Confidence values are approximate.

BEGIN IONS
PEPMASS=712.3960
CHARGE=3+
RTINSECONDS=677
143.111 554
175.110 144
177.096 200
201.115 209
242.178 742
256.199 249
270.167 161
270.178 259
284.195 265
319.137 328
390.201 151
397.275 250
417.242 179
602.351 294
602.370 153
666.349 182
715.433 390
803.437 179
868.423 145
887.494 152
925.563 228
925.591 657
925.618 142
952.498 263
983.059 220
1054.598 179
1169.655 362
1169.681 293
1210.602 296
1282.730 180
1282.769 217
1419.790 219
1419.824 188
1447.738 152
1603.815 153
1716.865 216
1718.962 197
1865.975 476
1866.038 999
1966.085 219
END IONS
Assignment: [Carbamidomethyl]-IVFLGEHLDEPIISNLIR
Confidence: 0.80
Neutral mass: 2134.166 Da
Explained peaks:
mz,ion
1866.038,y16
925.591,y8
715.433,y6
1169.655,y10
1210.602,b10
270.178,b2
983.059,y17++
1419.790,y12
1716.865,b15-H2O
1718.962,y15
1282.730,y11
417.242,b3
803.437,y14++
602.370,y5

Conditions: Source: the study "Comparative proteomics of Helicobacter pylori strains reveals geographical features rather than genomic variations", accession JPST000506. Sample details: organism: Helicobacter pylori. Proteins were digested with trypsin.